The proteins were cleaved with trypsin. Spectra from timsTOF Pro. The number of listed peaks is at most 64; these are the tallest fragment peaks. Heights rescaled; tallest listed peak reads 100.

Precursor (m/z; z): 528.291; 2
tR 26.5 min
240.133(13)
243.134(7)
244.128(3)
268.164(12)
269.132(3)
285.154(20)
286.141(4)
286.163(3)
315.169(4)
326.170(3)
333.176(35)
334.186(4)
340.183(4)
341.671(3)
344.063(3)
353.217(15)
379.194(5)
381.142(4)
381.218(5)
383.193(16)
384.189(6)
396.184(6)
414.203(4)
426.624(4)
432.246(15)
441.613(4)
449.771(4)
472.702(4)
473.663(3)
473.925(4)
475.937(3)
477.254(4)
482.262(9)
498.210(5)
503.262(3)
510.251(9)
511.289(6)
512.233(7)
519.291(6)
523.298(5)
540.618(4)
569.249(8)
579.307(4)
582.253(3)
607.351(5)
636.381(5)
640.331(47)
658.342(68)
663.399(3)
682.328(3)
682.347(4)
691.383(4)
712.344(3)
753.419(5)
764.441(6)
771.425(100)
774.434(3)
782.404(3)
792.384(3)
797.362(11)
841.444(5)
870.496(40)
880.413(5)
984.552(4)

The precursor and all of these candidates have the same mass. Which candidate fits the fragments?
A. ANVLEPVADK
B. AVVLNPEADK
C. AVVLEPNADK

A, i.e. ANVLEPVADK.

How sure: very strong
Peaks accounted for: [(243.134, "LE internal"), (244.128, "y2-H2O"), (268.164, "PVA internal"), (285.154, "b3"), (286.141, "VAD internal"), (315.169, "y3-H2O"), (326.170, "EPV internal"), (333.176, "y3"), (381.218, "b4-NH3"), (383.193, "PVAD internal"), (432.246, "y4"), (510.251, "b5-NH3"), (511.289, "y5-H2O"), (519.291, "prec-H2O^2+"), (640.331, "y6-H2O"), (658.342, "y6"), (753.419, "y7-H2O"), (771.425, "y7"), (870.496, "y8")]